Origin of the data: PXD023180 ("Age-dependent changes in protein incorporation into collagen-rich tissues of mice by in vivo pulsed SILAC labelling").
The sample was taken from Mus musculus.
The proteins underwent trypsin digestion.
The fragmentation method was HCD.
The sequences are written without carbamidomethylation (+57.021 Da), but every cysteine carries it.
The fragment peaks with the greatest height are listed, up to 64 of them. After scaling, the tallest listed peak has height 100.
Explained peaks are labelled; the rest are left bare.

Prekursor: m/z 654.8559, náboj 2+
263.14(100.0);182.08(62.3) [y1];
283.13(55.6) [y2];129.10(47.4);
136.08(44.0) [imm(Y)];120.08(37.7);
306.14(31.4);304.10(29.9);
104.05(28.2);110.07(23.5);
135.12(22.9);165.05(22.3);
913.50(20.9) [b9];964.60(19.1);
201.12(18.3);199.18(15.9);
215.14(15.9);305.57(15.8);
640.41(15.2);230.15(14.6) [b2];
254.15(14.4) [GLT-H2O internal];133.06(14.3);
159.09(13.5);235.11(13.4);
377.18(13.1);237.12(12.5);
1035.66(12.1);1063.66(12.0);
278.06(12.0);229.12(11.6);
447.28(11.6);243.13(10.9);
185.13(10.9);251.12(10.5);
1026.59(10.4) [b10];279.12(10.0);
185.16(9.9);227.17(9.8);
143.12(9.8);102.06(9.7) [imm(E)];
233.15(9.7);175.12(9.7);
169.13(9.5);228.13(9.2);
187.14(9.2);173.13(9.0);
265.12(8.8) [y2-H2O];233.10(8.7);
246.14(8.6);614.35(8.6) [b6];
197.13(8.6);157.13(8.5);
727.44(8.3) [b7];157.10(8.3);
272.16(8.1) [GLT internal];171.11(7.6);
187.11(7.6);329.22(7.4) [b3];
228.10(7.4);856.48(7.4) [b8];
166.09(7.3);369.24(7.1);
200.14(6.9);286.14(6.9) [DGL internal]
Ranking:
1) TKVDGLLEGLTY | near certain
Modified residues: none | Monoisotopic mass: 1307.6973 Da | Explained intensity: 27% | Backbone bonds with an ion: 8 of 11 | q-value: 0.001 | Protein: Titin (Ttn, A2ASS6) | Protein positions: 16750-16761